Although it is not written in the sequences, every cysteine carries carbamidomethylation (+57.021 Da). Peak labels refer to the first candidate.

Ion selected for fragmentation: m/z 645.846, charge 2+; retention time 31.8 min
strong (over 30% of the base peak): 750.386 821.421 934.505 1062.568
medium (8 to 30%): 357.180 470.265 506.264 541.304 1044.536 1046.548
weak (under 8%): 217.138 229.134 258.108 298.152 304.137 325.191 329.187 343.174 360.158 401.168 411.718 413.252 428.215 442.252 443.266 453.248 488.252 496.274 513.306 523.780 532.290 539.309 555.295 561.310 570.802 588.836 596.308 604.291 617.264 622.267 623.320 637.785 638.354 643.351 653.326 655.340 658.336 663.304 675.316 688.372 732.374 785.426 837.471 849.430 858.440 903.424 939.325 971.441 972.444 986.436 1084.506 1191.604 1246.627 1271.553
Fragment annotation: 258.108: int(EQ) | 329.187: a3 | 357.180: b3 | 360.158: int(PFD) | 470.265: b4 | 488.252: y4-H2O | 506.264: y4 | 513.306: a5 | 541.304: b5 | 596.308: y10++ | 638.354: b6 | 653.326: y5 | 732.374: y6-H2O | 750.386: y6 | 785.426: b7 | 821.421: y7 | 934.505: y8 | 1044.536: y9-H2O | 1062.568: y9 | 1191.604: y10
Matches:
  VEQIAPFPFDK, probability 99%
Modified residues: none
Calculated mass: 1289.6656 Da
Bond coverage: 7 of 10
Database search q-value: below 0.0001
Precursor neutral mass: 1289.677 Da

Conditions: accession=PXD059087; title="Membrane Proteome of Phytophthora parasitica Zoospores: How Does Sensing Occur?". The analysed material came from Phytophthora nicotianae. Sample details: material: zoospore flagella membrane fraction; time: zoospore stage; medium: V8 liquid medium, then 2% water agar for 7 days, zoospores released in water; extract: membrane-enriched (Mem-PER), SDS-PAGE gel band in-gel tryptic digest. Proteolysis was carried out with trypsin. The measurements were made on timsTOF Pro.